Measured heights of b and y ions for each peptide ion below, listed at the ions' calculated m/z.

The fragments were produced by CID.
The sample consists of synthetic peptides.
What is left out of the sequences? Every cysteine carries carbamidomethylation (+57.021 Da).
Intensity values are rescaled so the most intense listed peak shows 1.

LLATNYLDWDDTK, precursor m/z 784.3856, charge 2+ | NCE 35
1. (227.175,0.06) (b(2))
2. (248.160,0.12) (y(2))
3. (298.213,0.08) (b(3))
4. (363.187,0.12) (y(3))
5. (399.260,0.07) (b(4))
6. (478.214,0.39) (y(4))
7. (513.303,0.06) (b(5))
8. (528.238,0.02) (y(8)²⁺)
9. (585.259,0.04) (y(9)²⁺)
10. (635.783,0.05) (y(10)²⁺)
11. (664.294,0.63) (y(5))
12. (671.302,0.26) (y(11)²⁺)
13. (676.366,0.17) (b(6))
14. (727.844,0.08) (y(12)²⁺)
15. (779.321,0.03) (y(6))
16. (789.451,0.01) (b(7))
17. (892.405,1.00) (y(7))
18. (904.477,0.19) (b(8))
19. (1055.468,0.57) (y(8))
20. (1090.557,0.11) (b(9))
21. (1169.511,0.43) (y(9))
22. (1205.584,0.08) (b(10))
23. (1270.559,0.42) (y(10))
24. (1320.611,0.12) (b(11))
25. (1341.596,0.69) (y(11))
26. (1421.658,0.03) (b(12))
27. (1454.680,0.02) (y(12))

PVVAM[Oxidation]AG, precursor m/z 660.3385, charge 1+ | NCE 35
1. (197.128,0.04) (b(2))
2. (294.112,0.10) (y(3))
3. (296.197,0.14) (b(3))
4. (365.149,0.17) (y(4))
5. (367.234,0.20) (b(4))
6. (464.217,0.21) (y(5))
7. (514.269,0.61) (b(5))
8. (563.286,0.01) (y(6))
9. (585.307,1.00) (b(6))

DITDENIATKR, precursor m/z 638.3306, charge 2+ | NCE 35
1. (229.118,0.09) (b(2))
2. (303.214,0.04) (y(2))
3. (330.166,0.05) (b(3))
4. (351.716,0.02) (y(6)²⁺)
5. (404.262,0.13) (y(3))
6. (416.238,0.15) (y(7)²⁺)
7. (445.193,0.04) (b(4))
8. (473.751,0.13) (y(8)²⁺)
9. (475.299,0.32) (y(4))
10. (524.275,1.00) (y(9)²⁺)
11. (574.235,0.05) (b(5))
12. (580.817,0.53) (y(10)²⁺)
13. (588.383,0.11) (y(5))
14. (688.278,0.04) (b(6))
15. (702.426,0.29) (y(6))
16. (801.362,0.07) (b(7))
17. (831.468,0.28) (y(7))
18. (872.400,0.02) (b(8))
19. (946.495,0.19) (y(8))
20. (1047.543,0.32) (y(9))

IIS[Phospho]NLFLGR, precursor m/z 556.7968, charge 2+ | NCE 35
1. (175.119,0.01) (y(1))
2. (227.175,0.05) (b(2))
3. (232.140,0.09) (y(2))
4. (345.224,0.12) (y(3))
5. (394.174,0.03) (b(3))
6. (492.293,0.19) (y(4))
7. (500.255,0.06) (y(8)²⁺)
8. (508.217,1.00) (b(4))
9. (605.377,0.04) (y(5))
10. (621.301,0.04) (b(5))
11. (719.420,0.03) (y(6))
12. (768.369,0.02) (b(6))
13. (881.453,0.01) (b(7))
14. (886.418,0.21) (y(7))

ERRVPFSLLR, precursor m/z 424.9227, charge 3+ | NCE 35
1. (143.579,0.03) (b(2)²⁺)
2. (175.119,0.45) (y(1))
3. (201.147,0.13) (y(3)²⁺)
4. (221.630,0.32) (b(3)²⁺)
5. (244.663,0.05) (y(4)²⁺)
6. (271.164,0.11) (b(4)²⁺)
7. (286.151,0.05) (b(2))
8. (288.203,0.26) (y(2))
9. (318.197,0.05) (y(5)²⁺)
10. (319.690,0.05) (b(5)²⁺)
11. (366.724,0.16) (y(6)²⁺)
12. (393.224,0.18) (b(6)²⁺)
13. (401.287,0.37) (y(3))
14. (416.258,0.63) (y(7)²⁺)
15. (436.741,0.11) (b(7)²⁺)
16. (442.252,0.05) (b(3))
17. (488.319,0.84) (y(4))
18. (493.283,0.61) (b(8)²⁺)
19. (494.309,0.26) (y(8)²⁺)
20. (541.320,0.13) (b(4))
21. (549.825,1.00) (b(9)²⁺)
22. (572.359,0.08) (y(9)²⁺)
23. (635.388,0.16) (y(5))
24. (732.440,0.24) (y(6))
25. (831.509,0.05) (y(7))